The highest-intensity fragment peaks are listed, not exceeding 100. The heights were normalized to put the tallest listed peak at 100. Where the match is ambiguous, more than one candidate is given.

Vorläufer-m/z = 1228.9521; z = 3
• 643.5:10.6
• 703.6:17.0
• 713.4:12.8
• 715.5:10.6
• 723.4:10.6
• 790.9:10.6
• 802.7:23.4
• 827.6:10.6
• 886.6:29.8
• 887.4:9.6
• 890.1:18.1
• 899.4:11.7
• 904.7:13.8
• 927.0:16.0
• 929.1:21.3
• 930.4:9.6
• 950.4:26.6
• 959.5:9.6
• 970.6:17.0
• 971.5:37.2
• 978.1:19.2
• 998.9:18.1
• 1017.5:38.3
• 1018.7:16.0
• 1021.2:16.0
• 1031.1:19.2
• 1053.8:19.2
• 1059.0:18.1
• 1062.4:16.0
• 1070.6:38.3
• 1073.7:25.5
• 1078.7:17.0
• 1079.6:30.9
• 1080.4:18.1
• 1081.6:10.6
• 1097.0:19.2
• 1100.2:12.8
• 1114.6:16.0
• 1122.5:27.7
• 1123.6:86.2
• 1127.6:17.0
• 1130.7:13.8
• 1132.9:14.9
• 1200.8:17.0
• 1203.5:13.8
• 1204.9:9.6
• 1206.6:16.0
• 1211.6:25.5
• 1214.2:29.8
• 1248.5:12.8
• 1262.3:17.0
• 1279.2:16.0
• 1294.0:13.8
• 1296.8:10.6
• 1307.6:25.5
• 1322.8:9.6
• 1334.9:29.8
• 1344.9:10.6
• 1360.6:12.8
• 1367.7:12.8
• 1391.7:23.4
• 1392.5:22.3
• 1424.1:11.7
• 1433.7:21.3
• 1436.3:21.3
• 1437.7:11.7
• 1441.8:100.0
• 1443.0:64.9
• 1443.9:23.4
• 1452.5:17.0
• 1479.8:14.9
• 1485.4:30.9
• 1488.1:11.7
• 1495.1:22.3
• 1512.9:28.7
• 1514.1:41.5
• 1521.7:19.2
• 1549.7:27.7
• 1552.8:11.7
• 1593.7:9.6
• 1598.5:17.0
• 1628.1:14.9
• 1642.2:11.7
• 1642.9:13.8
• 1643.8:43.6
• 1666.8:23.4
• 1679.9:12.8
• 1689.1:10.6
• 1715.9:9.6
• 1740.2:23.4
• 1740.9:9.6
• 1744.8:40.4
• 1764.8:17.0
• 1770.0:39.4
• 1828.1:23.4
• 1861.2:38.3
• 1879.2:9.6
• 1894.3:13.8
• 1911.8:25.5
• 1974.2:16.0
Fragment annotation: b13++ at 643.5 | y9+ or b18-H2O++ at 904.7 | y18++ at 930.4 | b19++ at 971.5 | y10+ at 1017.5 | y10+ isotope at 1018.7 | b22++ at 1122.5 | y11+ at 1130.7 | y23++ at 1200.8 | b26++ at 1334.9 | y13+ at 1344.9 | y14+ at 1441.8 | y14+ isotope at 1443.0 | y29++ at 1479.8 | y15+ at 1512.9 | y16+ at 1643.8 | y17+ at 1744.8 | b35++ at 1770.0
Peptide candidates:
* VRDLAGN(deam)GVVESSNNQAIDTMAPTLIISDDNVGAVK 60%
* VRDLAGNGVVESSNN(deam)QAIDTMAPTLIISDDNVGAVK 5%
* another sequence or form 35%
Observed mass: 3683.834 Da

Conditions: The study covers Bathymodiolus thermophilus and Bathymodiolus azoricus. Conditions of this sample: material: gill tissue. Digestion was done with trypsin. Expect fragment mass errors of up to 0.5 m/z.